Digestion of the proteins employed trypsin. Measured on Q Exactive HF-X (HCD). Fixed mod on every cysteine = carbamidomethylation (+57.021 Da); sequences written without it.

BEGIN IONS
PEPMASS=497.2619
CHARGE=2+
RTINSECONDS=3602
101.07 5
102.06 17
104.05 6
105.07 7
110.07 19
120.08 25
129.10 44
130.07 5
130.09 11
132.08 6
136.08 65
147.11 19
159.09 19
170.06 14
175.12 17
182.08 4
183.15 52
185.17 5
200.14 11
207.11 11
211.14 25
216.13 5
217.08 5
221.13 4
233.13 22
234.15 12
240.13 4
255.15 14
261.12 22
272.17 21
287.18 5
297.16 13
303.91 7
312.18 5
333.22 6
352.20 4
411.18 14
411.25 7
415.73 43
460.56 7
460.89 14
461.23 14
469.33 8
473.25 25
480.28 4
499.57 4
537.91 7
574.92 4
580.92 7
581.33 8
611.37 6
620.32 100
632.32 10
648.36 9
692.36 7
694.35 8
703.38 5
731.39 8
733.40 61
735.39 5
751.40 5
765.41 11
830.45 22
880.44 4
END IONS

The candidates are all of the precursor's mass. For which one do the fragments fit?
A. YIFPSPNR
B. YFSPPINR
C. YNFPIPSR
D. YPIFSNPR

Answer: D, YPIFSNPR. The b and y ion matches total 4 for A, 3 for B, 3 for C and 8 for D.

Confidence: secure, 99%
Annotated peaks: 620.32 y_5; 136.08 immonium Y; 733.40 y_6; 183.15 internal PI-CO; 415.73 y_7^2; 211.14 internal PI; 473.25 y_4; 120.08 immonium F; 261.12 b_2; 830.45 y_7; 233.13 a_2; 272.17 y_2; 175.12 y_1; 255.15 y_2-NH3
Looks chimeric with: CLHPLASETFVSK [z=3] - 147.11 y_1; 234.15 y_2; 333.22 y_3; 411.18 b_3; 480.28 y_4; 581.33 y_5; 692.36 b_6